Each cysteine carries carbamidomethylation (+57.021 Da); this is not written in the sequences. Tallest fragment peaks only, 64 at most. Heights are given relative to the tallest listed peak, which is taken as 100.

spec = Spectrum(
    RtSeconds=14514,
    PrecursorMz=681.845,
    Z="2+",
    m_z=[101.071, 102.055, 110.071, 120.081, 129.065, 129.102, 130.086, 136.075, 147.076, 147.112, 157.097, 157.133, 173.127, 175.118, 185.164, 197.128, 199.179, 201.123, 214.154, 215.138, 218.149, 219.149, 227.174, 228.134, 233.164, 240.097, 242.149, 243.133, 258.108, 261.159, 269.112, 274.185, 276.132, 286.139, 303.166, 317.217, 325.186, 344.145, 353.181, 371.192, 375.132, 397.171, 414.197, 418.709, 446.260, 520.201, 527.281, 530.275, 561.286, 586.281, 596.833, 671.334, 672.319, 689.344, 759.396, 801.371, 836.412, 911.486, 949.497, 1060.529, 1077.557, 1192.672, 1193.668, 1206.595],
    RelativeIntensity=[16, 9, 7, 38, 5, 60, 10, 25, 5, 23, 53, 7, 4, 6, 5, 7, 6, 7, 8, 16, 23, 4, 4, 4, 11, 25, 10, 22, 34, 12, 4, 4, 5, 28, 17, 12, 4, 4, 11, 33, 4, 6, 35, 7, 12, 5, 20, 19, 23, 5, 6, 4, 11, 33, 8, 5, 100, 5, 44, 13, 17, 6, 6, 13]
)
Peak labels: y7 836.412 | a1 129.102 | b1 157.097 | y8 949.497 | imm. F 120.081 | b3 414.197 | EQ internal 258.108 | y6 689.344 | EQL internal 371.192 | b2 286.139 | EQ-H2O internal 240.097 | y1 147.112 | y5 561.286 | y2 218.149 | b4 527.281 | y9-H2O^2+ 530.275 | y9 1077.557 | imm. Q 101.071 | y9-NH3 1060.529 | y10 1206.595 | y3 317.217 | y4 446.260 | LF internal 261.159 | y6-NH3 672.319 | LF-CO internal 233.164 | EQL-H2O internal 353.181 | y1-NH3 130.086 | QL internal 242.149 | imm. E 102.055 | QL-CO internal 214.154 | y2-NH3 201.123 | y7^2+ 418.709 | b3-NH3 397.171 | FQ internal 276.132 | FQDE internal 520.201 | y6-H2O 671.334 | DEV internal 344.145
Rank 1: [Carbamyl]-LEQLFQDEVAK, probability 0.99
PTMs: carbamylation on the N-terminus; Calculated monoisotopic mass: 1361.6827 Da; Explained intensity: 80%; Bond coverage: 10 of 10; Protein match: Plectin (PLEC, Q15149); Residues: 2653-2663; Order taken from the database: none

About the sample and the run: The biological material was derived from Homo sapiens. Sample details: material: cell line; strain: 59M. Enzyme: trypsin. Fragmentation | HCD.